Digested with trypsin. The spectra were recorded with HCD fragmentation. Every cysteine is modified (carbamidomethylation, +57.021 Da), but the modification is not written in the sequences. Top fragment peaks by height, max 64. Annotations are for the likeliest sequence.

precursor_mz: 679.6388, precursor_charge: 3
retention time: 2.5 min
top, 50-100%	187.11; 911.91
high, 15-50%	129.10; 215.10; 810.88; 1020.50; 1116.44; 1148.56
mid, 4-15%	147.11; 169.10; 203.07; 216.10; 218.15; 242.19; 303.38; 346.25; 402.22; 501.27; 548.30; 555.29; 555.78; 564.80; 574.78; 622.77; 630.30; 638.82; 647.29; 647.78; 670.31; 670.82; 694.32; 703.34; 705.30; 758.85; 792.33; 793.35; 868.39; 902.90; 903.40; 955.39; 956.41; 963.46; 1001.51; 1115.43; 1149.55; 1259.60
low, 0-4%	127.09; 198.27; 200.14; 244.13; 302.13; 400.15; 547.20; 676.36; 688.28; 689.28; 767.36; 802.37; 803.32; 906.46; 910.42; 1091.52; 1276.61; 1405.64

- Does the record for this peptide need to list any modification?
  No, none to report.

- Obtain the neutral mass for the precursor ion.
  2035.895 Da [(m/z − 1.00728) × 3].

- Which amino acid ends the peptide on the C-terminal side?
  That is lysine (K).

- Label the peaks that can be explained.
  * 147.11 = y1 +K
* 218.15 = y2 +A
* 346.25 = y3 +K
* 548.30 = y5 +SD
* 676.36 = y6 +Q
* 906.46 = y8 +TE
* 963.46 = y9 +G
* 1020.50 = y10 +G
* 1091.52 = y11 +A
* 1148.56 = y12 +G
* 574.78 = y12²⁺
* 1276.61 = y13 +Q
* 638.82 = y13²⁺
* 1405.64 = y14 +E
* 703.34 = y14²⁺
* 767.36 = y15²⁺ +Q
* 810.88 = y16²⁺ +S
* 868.39 = y17²⁺ +D
* 911.91 = y18²⁺ +S
* 215.10 = b2 +DV
* 302.13 = b3 +S
* 129.10 = y1-H2O
* 200.14 = y2-H2O
* 1259.60 = y13-NH3
* 630.30 = y13-NH3²⁺
* 694.32 = y14-H2O²⁺
* 758.85 = y15-NH3²⁺
* 802.37 = y16-NH3²⁺
* 902.90 = y18-H2O²⁺
* 903.40 = y18-NH3²⁺
* 187.11 = a2
* 203.07 = int(SD)
* 216.10 = int(SQ)
* 244.13 = int(DK)

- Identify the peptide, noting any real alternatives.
  DVSDSQEQGAGGTEQSDKAK
Probability: 99%